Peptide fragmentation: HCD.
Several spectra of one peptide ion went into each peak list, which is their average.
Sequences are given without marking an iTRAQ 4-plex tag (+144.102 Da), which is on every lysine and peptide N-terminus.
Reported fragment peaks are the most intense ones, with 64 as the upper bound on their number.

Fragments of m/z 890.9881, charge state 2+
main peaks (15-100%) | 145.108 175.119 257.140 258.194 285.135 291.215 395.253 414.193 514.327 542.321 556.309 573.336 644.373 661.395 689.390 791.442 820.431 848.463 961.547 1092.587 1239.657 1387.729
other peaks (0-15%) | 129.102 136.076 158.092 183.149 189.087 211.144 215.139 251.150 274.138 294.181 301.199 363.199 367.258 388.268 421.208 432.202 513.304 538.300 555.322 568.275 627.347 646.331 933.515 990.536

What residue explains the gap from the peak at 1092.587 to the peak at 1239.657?
Observed 147.070, residue mass 147.068, matched to phenylalanine (F).

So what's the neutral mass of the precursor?
Applying (m/z − 1.00728) × 2 yields 1779.962 Da.

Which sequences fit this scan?
LHFFMIGFAPLTSR
Match probability: 99%

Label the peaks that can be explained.
145.108 (tag ion) | 158.092 (y1-NH3) | 175.119 (y1) | 183.149 (int PL-CO) | 189.087 (int TS) | 211.144 (int PL) | 215.139 (int LT) | 257.140 (int HF-CO) | 258.194 (b1) | 285.135 (int HF) | 363.199 (y3) | 367.258 (a2) | 395.253 (b2) | 432.202 (int HFF) | 514.327 (a3) | 542.321 (b3) | 555.322 (y5-H2O) | 556.309 (y5-NH3) | 573.336 (y5) | 627.347 (y6-NH3) | 644.373 (y6) | 661.395 (a4) | 689.390 (b4) | 791.442 (y7) | 820.431 (b5) | 848.463 (y8) | 933.515 (b6) | 961.547 (y9) | 990.536 (b7) | 1092.587 (y10) | 1239.657 (y11)